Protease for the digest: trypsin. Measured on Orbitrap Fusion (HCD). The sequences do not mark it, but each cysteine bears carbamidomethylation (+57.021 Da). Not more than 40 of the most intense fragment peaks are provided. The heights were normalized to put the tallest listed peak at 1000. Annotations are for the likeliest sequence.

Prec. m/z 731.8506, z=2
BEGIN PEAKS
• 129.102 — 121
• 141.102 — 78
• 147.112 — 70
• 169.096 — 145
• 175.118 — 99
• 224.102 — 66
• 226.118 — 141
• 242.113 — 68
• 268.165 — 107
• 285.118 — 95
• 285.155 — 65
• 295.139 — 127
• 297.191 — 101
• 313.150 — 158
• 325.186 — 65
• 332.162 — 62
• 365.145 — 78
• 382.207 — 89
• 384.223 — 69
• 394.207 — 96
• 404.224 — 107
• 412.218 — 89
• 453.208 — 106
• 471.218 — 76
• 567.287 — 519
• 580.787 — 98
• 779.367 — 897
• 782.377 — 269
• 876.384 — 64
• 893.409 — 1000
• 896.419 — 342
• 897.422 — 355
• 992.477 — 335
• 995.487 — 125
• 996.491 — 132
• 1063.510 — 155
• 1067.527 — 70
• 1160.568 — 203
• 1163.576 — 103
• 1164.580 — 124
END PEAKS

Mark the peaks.
- 893.409: y8
- 779.367: y7
- 567.287: y5
- 992.477: y9
- 1160.568: y11
- 313.150: int. SGPA
- 1063.510: y10
- 169.096: int. PA
- 226.118: int. GPA
- 404.224: y4
- 268.165: int. PAV
- 453.208: b6-H2O
- 175.118: y1
- 580.787: y11^2
- 285.118: b4-H2O
- 382.207: int. PAVN
- 141.102: int. PA-CO
- 471.218: b6
- 242.113: int. SGP
- 224.102: int. SGP-H2O
- 325.186: int. GPAV
- 285.155: int. AVN
- 876.384: y8-NH3

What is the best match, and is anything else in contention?
ASSGPAVNPDYGATR - firm

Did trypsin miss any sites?
Zero missed sites.